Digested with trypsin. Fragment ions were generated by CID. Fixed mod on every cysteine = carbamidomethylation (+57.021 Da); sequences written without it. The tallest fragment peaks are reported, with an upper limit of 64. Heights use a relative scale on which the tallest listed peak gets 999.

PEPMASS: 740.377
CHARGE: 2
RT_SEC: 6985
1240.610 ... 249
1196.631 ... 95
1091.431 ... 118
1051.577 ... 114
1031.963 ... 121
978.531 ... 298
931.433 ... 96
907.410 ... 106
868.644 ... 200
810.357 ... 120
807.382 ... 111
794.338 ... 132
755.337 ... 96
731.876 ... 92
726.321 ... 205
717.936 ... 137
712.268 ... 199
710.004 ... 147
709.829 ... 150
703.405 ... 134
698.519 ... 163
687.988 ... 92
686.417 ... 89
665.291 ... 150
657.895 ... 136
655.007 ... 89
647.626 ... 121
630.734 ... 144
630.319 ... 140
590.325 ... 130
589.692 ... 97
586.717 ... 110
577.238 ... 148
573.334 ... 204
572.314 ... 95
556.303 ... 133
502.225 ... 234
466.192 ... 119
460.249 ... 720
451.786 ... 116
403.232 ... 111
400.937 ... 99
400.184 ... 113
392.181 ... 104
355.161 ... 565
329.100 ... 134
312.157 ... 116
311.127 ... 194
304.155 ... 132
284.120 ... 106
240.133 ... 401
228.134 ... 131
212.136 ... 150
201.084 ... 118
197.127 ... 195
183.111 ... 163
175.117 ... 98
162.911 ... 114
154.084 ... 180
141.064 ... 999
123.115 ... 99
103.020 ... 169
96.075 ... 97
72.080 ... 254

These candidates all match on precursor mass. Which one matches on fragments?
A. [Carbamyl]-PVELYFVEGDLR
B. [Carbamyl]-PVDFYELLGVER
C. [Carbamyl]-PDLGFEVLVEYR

Option B, [Carbamyl]-PVDFYELLGVER.

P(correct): 85%
Peak assignments:
72.080  imm V
141.064  b1
175.117  y1
212.136  a2
240.133  b2
355.161  b3
403.232  y3
460.249  y4
502.225  b4
556.303  y5-17
573.334  y5
665.291  b5
686.417  y6
731.876  prec-17(2+)
794.338  b6
907.410  b7
978.531  y8
1240.610  y10